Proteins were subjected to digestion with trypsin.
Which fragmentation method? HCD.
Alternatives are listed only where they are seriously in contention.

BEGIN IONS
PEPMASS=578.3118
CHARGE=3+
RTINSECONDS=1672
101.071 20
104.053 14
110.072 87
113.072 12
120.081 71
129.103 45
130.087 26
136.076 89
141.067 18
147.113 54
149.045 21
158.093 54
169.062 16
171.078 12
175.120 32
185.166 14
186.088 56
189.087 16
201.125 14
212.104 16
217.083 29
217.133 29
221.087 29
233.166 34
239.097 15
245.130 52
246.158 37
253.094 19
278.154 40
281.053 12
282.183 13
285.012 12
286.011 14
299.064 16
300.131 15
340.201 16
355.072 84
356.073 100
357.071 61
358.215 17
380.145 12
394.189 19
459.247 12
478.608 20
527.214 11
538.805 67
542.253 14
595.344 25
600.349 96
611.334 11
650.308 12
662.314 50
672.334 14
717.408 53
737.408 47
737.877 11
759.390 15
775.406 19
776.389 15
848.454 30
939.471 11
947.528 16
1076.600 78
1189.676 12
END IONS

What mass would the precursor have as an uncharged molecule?
1731.914 Da, from (m/z − 1.00728) × 3.

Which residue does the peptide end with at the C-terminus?
R, that is, arginine.

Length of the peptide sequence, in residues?
It contains 15 residues.

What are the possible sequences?
NANPFLPNKHPVTQR
Match confidence: 90%
Next best: none

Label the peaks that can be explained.
  101.071 Imm-Q
  110.072 Imm-H
  120.081 Imm-F
  158.093 a2
  169.062 b2-NH3
  175.120 y1
  186.088 b2
  300.131 b3
  340.201 int. PNK
  358.215 int. PFL
  478.608 y12+++
  538.805 y9++
  595.344 y10++
  600.349 y5
  717.408 y12++
  737.408 y6
  1076.600 y9
  1189.676 y10